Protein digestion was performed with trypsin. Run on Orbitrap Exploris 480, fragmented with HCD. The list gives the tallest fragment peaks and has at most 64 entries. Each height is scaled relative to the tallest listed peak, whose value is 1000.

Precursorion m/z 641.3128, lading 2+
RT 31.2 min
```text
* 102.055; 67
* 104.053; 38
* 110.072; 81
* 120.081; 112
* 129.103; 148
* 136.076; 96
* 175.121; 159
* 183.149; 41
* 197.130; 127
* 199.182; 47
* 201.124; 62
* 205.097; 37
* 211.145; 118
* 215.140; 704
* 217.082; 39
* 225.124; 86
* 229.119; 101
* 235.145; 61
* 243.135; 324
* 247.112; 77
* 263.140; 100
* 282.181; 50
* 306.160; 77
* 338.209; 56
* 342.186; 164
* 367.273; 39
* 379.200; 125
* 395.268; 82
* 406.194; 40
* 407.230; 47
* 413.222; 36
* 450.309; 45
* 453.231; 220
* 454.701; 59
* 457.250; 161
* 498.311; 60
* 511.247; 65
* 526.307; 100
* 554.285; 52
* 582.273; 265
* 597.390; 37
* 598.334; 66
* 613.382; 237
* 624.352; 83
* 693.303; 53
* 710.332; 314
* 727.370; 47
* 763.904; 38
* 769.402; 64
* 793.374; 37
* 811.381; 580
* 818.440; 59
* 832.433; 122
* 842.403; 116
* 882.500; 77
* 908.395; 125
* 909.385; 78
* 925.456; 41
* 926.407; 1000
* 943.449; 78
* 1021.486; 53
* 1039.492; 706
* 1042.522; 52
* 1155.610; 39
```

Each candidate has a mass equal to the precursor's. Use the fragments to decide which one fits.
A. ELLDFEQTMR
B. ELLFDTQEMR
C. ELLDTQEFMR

The peptide is ELLDTQEFMR (C). Number of matched b and y ions: 7 for A, 5 for B and 10 for C.

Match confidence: 0.99
What each peak is: 102.06 a1; 104.05 immonium M; 120.08 immonium F; 175.12 y1; 201.12 int. LD-28; 215.14 a2; 217.08 int. DT; 225.12 b2-18; 229.12 int. LD; 243.14 b2; 306.16 y2; 338.21 b3-18; 406.19 y6^2; 453.23 y3; 454.70 y7-18^2; 511.25 y8-18^2; 554.29 b5-18; 582.27 y4; 693.30 y5-17; 710.33 y5; 793.37 y6-18; 811.38 y6; 908.40 y7-18; 909.39 y7-17; 926.41 y7; 1021.49 y8-18; 1039.49 y8
Apparently also in the isolation window: ARADIAEDTVLKWGHLE, 3+, precursor 642.00. Ions: 598.33 b6; 769.40 y6; 842.40 b8; 943.45 b9; 1042.52 b10; 1155.61 b11